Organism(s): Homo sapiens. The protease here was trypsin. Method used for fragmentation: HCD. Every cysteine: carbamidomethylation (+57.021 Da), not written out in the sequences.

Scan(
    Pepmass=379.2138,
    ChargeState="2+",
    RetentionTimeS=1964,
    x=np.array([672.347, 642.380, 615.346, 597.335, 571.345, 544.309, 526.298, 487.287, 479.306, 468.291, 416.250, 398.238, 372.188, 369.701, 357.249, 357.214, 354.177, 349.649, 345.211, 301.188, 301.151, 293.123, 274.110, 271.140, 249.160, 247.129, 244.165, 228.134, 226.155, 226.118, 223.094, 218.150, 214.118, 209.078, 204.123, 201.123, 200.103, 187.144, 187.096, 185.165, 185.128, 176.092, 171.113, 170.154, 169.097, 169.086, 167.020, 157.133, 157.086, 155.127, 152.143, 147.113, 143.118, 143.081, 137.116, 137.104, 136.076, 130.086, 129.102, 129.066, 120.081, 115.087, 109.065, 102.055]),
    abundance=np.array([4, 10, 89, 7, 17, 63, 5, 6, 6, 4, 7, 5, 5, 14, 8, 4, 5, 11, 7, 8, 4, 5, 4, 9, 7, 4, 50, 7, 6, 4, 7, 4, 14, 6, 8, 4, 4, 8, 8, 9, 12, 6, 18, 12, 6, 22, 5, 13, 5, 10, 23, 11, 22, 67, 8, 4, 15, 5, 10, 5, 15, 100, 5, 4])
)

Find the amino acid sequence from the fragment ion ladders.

From precursor m/z 379.2138 and charge 2+, the neutral mass comes to 756.413 Da.

The y ions, taken from the C-terminus, build up from water plus a proton (19.018):
y1 147.113: +128.095 = K
y2 244.165: +97.052 = P
y3 345.211: +101.046 = T
y4 416.250: +71.039 = A
y5 487.287: +71.037 = A
y6 544.309: +57.022 = G
y7 615.346: +71.037 = A
MH+ - last y ion: 142.07 = maybe A + A

The b-ion series, read from the N-terminus, with a start of 1.007 (one proton):
b ion 143.081: +142.074 = maybe A + A
b ion 214.118: +71.037 = A
b ion 271.140: +57.022 = G

Reading, N- to C-terminus: [gap 142.074]AGAATPK (unresolved stretches are given as masses).

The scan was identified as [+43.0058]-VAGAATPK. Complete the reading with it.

142.074 Da is [+43.0058]-V, whose residues add up to 142.074.
The whole peptide comes to 756.413 Da, against 756.413 measured.

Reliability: 99%
Interpreted peaks: 115.09 -> a1, 129.07 -> AG internal, 129.10 -> y1-H2O, 130.09 -> y1-NH3, 143.08 -> b1, 147.11 -> y1, 200.10 -> AGA internal, 214.12 -> b2, 226.16 -> y2-H2O, 244.17 -> y2, 271.14 -> b3, 301.15 -> GAAT internal, 345.21 -> y3, 398.24 -> y4-H2O, 416.25 -> y4, 487.29 -> y5, 526.30 -> y6-H2O, 544.31 -> y6, 597.34 -> y7-H2O, 615.35 -> y7